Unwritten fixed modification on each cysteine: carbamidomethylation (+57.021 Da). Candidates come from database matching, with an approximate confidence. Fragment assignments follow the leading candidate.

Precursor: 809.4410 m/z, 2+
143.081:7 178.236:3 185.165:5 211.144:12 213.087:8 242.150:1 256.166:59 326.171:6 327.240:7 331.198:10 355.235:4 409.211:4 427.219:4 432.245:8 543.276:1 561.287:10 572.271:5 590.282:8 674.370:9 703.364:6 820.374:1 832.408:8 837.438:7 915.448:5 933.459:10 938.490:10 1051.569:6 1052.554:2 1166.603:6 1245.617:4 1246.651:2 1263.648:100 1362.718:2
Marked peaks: 143.081 -> b2 | 213.087 -> internal PD | 256.166 -> b3 | 326.171 -> internal PDL | 327.240 -> a4 | 331.198 -> y3 | 355.235 -> b4 | 427.219 -> internal PDLT | 432.245 -> y4 | 543.276 -> y5-H2O | 561.287 -> y5 | 590.282 -> internal PDLTY | 674.370 -> y6 | 703.364 -> internal PDLTYI | 837.438 -> y7 | 938.490 -> y8 | 1051.569 -> y9 | 1166.603 -> y10 | 1263.648 -> y11 | 1362.718 -> y12
Best match: AALVPDLTYIETPSK
Confidence: 99%
Formula: C74H120N16O24
Precursor error: +0.8 ppm
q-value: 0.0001
Source protein: Transcriptional activator Myb isoform X1 (LOC113499714, A0A7E5W619)
Position in protein: 612-626
Measured neutral mass: 1616.867 Da
Order not fixed by the main ion series: P13-K15

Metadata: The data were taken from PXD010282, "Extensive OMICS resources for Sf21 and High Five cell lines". The study covers Spodoptera frugiperda and Trichoplusia ni. Sample conditions: strain: High Five; material: cells; extract: tryptic peptides, high pH reversed-phase prefractionated; method: MaxQuant Andromeda peak list, HCD FTMS. Digest: trypsin. Note that fragments of known charge are reported as if singly charged.